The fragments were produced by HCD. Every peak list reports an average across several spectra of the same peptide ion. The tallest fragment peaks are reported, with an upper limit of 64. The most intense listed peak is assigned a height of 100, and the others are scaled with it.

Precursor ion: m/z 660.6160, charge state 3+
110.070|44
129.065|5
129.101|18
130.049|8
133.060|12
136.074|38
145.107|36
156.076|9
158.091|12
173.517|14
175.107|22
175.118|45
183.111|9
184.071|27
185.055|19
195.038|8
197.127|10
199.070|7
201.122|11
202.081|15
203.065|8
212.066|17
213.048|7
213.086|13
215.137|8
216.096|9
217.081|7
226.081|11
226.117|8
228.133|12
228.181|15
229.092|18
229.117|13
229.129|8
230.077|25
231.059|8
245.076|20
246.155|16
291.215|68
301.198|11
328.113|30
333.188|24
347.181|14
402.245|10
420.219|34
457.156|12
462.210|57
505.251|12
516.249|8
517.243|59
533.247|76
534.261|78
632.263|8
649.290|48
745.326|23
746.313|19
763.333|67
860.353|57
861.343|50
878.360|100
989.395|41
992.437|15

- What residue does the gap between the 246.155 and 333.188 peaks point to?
  The gap amounts to 87.033; the matching residue is serine (S) at residue mass 87.032.

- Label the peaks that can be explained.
  whole tag	145.107
y1-17	158.091
y1	175.118
int NS-18	184.071
int LD-28	201.122
int NS	202.081
int DD-28	203.065
int PD	213.086
int DE-28	217.081
int LD	229.117
y2-17	229.129
int DN	230.077
int DD	231.059
int DE	245.076
y2	246.155
int PDD	328.113
y3	333.188
b1	347.181
y4	420.219
int PDDE	457.156
b2	462.210
a3	505.251
y5-18	516.249
b3	533.247
y5	534.261
y6-17	632.263
y6	649.290
b5	745.326
y7-17	746.313
y7	763.333
b6	860.353
b6 isotope	861.343
y8	878.360
b7	989.395

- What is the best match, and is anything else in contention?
  (+144.10)-W(+15.99)DAPDDELDNDNSSAR - very strong, 99%